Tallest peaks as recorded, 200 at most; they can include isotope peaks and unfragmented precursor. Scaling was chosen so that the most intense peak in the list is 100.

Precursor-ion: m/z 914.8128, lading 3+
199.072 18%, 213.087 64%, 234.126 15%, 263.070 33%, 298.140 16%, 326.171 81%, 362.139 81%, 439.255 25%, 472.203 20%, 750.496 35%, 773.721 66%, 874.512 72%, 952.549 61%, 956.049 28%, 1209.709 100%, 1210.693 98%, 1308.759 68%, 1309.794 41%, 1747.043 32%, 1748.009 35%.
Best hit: M(+15.99)DVDENLYPDLLVGSLSDHIVLLR - very likely
Modifications: oxidation on M1; Molecular formula: C121H196N30O40S; Mass error: +8.0 ppm; Bonds covered: 7 of 23; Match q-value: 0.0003; Neutral mass: 2741.417 Da
Peaks accounted for:
b2-CH4SO: 199.072
PD internal: 213.087
b2: 263.070
b3-CH4SO: 298.140
PDL internal: 326.171
b3: 362.139
PDLL internal: 439.255
DENL internal: 472.203
y6: 750.496
y8: 952.549
y11: 1209.709
y12: 1308.759
y16: 1747.043

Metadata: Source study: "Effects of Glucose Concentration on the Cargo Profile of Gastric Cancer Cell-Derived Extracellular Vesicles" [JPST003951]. Sample species: Mus musculus. EVs isolated from conditioned media of GAN-KP cells; proteins analysed by LC-MS/MS on a Q Exactive and searched against SwissProt Mus musculus. The sample: strain: GAN-KP gastric cancer cells; material: extracellular vesicles from conditioned medium. Cleavage enzyme: trypsin. MS/MS acquired on Q Exactive.